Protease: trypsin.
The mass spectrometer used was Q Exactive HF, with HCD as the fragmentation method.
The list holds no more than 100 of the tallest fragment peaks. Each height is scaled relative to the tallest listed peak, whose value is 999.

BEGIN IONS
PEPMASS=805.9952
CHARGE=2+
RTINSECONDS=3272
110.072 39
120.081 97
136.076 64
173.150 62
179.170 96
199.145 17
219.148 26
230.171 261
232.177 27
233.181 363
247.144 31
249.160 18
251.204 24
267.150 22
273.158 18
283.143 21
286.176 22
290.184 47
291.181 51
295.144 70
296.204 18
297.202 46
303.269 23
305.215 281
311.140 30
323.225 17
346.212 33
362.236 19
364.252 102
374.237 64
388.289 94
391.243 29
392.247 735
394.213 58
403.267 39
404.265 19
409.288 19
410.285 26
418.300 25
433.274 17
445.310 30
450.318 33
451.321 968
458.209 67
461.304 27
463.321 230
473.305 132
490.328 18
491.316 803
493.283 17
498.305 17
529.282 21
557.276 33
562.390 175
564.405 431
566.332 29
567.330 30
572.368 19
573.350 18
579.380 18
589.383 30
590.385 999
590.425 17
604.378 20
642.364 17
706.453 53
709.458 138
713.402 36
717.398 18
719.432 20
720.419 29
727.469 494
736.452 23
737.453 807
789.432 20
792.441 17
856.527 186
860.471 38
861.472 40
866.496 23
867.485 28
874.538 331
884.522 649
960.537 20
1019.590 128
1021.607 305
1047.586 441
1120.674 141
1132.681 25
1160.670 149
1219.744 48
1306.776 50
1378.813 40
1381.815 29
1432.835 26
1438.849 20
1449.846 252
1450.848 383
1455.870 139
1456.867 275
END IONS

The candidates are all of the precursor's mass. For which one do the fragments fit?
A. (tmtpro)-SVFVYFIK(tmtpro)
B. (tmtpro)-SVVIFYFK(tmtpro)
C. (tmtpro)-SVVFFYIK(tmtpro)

(C)
Matched b and y ions by option: 10 for A, 8 for B and 14 for C.

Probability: 0.99
Interpreted peaks: 451.321 (y1), 564.405 (y2), 727.469 (y3), 874.538 (y4), 1021.607 (y5), 1120.674 (y6), 1219.744 (y7), 392.247 (b1), 491.316 (b2), 590.385 (b3), 737.453 (b4), 884.522 (b5), 1047.586 (b6), 1160.670 (b7), 709.458 (y3-18), 856.527 (y4-18), 473.305 (b2-18), 572.368 (b3-18), 364.252 (a1), 463.321 (a2), 562.390 (a3), 1019.590 (a6), 1132.681 (a7), 199.145 (internal-VV), 219.148 (internal-VF-28), 247.144 (internal-VF), 267.150 (internal-FF-28), 283.143 (internal-FY-28), 295.144 (internal-FF), 311.140 (internal-FY), 346.212 (internal-VVF), 394.213 (internal-VFF), 458.209 (internal-FFY), 493.283 (internal-VVFF), 557.276 (internal-VFFY), 120.081 (F immonium), 136.076 (Y immonium), 305.215 (whole tag)